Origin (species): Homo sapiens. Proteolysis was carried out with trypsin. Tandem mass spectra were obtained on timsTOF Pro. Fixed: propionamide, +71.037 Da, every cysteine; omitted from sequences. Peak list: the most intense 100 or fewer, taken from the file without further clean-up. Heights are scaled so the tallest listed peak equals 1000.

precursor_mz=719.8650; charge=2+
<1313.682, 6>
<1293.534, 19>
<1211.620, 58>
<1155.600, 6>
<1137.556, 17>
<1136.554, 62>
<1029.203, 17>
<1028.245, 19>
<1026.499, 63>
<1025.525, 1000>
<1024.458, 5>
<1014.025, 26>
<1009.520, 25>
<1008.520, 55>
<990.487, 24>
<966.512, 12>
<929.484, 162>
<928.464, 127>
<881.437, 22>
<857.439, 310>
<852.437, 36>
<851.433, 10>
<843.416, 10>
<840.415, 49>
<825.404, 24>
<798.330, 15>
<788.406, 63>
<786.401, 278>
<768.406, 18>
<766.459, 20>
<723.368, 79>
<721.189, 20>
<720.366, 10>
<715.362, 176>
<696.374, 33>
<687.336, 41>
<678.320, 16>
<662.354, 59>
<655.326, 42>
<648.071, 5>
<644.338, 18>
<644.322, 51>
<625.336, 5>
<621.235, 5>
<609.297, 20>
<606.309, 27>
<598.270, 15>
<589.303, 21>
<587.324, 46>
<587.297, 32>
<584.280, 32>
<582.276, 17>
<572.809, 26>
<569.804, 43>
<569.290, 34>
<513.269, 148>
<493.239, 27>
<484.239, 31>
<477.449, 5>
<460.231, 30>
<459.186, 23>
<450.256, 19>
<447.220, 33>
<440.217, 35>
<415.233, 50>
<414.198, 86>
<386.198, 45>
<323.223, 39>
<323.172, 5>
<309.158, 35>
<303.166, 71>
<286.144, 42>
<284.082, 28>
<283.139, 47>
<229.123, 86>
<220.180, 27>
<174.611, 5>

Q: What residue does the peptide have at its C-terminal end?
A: R (arginine).

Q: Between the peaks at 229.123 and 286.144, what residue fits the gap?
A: The match is glycine (G): gap 57.021, residue mass 57.021.

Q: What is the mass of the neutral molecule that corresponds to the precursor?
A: 1437.715 Da = 2 × (m/z − 1.00728).

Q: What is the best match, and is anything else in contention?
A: DLGQPAAAAGHFQR [very high]

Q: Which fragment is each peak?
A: b2 229.123, internal GQP 283.139, b3 286.144, b4 414.198, b5-18 493.239, y10^2+ 513.269, y4 587.297, y5 644.322, y13^2+ 662.354, y6 715.362, y7 786.401, y8-17 840.415, b10 852.437, y8 857.439, y9 928.464, y10-17 1008.520, y10-17 isotope 1009.520, y10 1025.525, b12 1136.554, b12 isotope 1137.556